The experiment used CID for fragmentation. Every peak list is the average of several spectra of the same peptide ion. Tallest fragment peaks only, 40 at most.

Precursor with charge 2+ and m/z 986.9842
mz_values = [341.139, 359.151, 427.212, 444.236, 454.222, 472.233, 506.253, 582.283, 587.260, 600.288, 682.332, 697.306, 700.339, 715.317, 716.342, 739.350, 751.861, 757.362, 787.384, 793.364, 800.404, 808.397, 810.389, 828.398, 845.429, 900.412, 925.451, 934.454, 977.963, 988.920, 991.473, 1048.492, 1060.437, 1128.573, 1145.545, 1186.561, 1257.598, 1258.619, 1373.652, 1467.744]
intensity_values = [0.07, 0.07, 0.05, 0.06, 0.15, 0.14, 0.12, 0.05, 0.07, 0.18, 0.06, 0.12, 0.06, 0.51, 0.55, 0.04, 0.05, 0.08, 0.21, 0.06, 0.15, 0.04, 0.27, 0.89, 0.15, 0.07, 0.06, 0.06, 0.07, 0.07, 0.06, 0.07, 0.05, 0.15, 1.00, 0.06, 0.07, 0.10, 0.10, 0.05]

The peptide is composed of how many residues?
The peptide has 19 residues.

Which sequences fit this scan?
ADATLQDIPGGFAPSDELR 0.99

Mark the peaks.
716.342	y6
787.384	y7
934.454	y8
991.473	y9
1048.492	y10
1145.545	y11
1258.619	y12
1373.652	y13
359.151	b4
472.233	b5
600.288	b6
715.317	b7
828.398	b8
925.451	b9
1186.561	b12
1257.598	b13
341.139	b4-H2O
454.222	b5-H2O
582.283	b6-H2O
697.306	b7-H2O
810.389	b8-H2O
444.236	a5
800.404	a8
977.963	p-H2O^2

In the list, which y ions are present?
y6, y7, y8, y9, y10, y11, y12 and y13.

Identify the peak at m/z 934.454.
For m/z 934.454, the assignment is y8: the last 8 residues (FAPSDELR), charge 1+.